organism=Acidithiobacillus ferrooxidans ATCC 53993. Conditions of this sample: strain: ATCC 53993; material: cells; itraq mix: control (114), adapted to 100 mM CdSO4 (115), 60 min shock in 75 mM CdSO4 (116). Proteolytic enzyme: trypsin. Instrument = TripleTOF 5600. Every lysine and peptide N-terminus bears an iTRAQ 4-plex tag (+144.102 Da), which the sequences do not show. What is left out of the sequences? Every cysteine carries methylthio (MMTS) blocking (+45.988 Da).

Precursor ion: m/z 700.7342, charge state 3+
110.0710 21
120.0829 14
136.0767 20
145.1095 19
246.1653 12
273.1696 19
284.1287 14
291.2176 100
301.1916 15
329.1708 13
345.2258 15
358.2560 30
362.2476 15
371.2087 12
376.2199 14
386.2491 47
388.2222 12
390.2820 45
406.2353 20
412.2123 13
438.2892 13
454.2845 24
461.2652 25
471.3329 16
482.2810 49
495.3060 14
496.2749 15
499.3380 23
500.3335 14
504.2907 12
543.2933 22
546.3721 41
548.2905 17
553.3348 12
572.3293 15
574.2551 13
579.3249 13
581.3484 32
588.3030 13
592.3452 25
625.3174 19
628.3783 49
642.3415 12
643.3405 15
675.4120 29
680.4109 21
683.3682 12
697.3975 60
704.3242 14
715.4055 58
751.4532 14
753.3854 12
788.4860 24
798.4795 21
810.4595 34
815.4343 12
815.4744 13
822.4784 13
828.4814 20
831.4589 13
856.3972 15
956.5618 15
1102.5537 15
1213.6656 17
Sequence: GALLESIQEGAVLEGVVK (confidence 99%)
Mods: only the fixed ones
Chemical formula: C88[13C]6H162N22[15N]2O29
Error: -13.0 ppm
Explained intensity: 43%
Protein match: 30S ribosomal protein S1 (DN052_02460, A0A2W1K5E4)
Organism: Acidithiobacillus ferrooxidans
Order not fixed by the main ion series: G1-A2, E9-A11, G15-V16
Ion assignments:
291.2176	y1
697.3975	b6-H2O
715.4055	b6
628.3783	b5
386.2491	b3
390.2820	y2
546.3721	y4
358.2560	a3
675.4120	y5
788.4860	y6
499.3380	b4
828.4814	b7
145.1095	tag ion
273.1696	b2
1213.6656	b11
572.3293	y15+++
956.5618	b8